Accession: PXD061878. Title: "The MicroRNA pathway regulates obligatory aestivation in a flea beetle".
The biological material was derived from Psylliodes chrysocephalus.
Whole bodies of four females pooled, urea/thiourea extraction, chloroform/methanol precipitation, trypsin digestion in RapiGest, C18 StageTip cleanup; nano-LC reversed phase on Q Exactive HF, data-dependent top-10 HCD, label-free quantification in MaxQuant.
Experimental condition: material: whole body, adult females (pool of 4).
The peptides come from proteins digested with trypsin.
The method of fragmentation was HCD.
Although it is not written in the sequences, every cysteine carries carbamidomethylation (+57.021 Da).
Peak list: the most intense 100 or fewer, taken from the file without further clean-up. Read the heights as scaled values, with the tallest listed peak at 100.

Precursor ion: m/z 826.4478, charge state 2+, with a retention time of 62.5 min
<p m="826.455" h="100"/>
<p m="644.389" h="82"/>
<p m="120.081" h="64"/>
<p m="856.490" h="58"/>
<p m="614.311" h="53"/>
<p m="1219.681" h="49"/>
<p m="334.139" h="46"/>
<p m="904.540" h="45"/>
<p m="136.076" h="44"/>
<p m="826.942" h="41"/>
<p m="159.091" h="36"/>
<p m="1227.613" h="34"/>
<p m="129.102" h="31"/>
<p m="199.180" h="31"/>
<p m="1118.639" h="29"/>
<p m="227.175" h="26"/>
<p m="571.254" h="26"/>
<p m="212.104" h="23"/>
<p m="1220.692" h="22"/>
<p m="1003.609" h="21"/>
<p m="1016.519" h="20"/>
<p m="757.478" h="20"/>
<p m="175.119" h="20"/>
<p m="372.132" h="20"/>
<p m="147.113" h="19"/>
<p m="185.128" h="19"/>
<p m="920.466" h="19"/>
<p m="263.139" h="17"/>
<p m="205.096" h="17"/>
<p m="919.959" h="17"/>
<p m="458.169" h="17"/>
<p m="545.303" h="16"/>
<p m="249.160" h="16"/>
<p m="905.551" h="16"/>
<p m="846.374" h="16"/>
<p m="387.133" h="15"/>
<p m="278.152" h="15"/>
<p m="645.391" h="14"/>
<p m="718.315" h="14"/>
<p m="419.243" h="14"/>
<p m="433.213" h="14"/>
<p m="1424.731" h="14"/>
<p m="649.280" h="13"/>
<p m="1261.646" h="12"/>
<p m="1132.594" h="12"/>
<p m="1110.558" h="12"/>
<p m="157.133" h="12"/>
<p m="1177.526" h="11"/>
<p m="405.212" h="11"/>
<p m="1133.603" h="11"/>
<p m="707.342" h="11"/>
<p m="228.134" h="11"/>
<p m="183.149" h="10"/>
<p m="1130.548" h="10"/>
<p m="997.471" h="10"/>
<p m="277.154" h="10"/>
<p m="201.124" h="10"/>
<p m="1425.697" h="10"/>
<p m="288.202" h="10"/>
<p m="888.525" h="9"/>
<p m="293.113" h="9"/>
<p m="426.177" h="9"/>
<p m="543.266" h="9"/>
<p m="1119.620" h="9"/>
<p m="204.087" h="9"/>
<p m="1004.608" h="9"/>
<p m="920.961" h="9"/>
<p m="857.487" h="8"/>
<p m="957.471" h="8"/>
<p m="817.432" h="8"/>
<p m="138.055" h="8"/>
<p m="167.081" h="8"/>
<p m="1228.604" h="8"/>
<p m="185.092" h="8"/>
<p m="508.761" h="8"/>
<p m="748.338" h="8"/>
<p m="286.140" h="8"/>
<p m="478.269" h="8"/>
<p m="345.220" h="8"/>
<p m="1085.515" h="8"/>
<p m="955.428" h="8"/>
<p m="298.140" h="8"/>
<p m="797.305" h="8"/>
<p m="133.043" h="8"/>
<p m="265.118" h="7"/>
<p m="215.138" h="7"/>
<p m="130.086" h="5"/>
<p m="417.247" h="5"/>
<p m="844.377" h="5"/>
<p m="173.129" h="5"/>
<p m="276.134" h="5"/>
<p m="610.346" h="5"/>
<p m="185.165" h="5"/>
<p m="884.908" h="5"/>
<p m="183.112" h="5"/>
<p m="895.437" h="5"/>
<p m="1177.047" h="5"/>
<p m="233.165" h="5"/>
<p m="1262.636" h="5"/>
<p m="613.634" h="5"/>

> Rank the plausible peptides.
FGEVTDVFIPKPFR
Certainty: 0.99

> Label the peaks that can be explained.
y5 (644.389), Imm-F (120.081), y10 (1219.681), b3 (334.139), y7 (904.540), y9 (1118.639), y10 M+1 (1220.692), y8 (1003.609), y6 (757.478), y1 (175.119), b2 (205.096), y7 M+1 (905.551), y5 M+1 (645.391), y3 (419.243), b4 (433.213), b6 (649.280), a4 (405.212), y8 M+1 (1004.608), precursor-H2O++ (817.432), b7 (748.338), int. GEV (286.140), y10++ (610.346), b8 (895.437)

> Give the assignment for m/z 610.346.
The ion observed at m/z 610.346 is y10++. It represents the last 10 residues (TDVFIPKPFR), charge 2+.

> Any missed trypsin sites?
None present.

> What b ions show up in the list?
b2, b3, b4, b6, b7 and b8.

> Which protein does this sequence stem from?
TAR DNA-binding protein 43 (PSYICH_LOCUS3023, A0A9P0G9W1), residues 217 to 230.